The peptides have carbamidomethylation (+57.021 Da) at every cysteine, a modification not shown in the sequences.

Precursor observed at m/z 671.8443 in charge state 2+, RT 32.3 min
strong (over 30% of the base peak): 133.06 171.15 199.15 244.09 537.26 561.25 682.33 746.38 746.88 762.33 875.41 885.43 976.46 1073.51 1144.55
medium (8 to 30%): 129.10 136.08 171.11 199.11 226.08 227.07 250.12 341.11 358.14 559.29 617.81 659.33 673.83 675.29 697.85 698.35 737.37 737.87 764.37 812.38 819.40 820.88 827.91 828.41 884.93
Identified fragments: 561.25 is y4 | 675.29 is y5 +N | 762.33 is y6 +S | 875.41 is y7 +L | 976.46 is y8 +T | 1073.51 is y9 +P | 537.26 is y9++ | 1144.55 is y10 +A | 199.15 is b2 +VV | 171.15 is a2
Possible identities:
1) VVAPTLSNPECR | very high
Molecular formula: C56H95N17O19S
Calculated monoisotopic mass: 1341.6711 Da
Bond coverage: 7 of 11
Protein match: Talin-1 isoform X1 (LOC113499982, A0A7E5W6Y1)
Species: Trichoplusia ni
Observed mass: 1341.674 Da

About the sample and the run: Taxonomy: Trichoplusia ni. Conditions of this sample: strain: High Five cells; material: purified recombinant human UBR4/KCMF1/CALM1 complex with copurified insect proteins; extract: HisTrap affinity and size-exclusion purification. Enzymatic digestion was performed using trypsin. Setup: Orbitrap Exploris 480, HCD.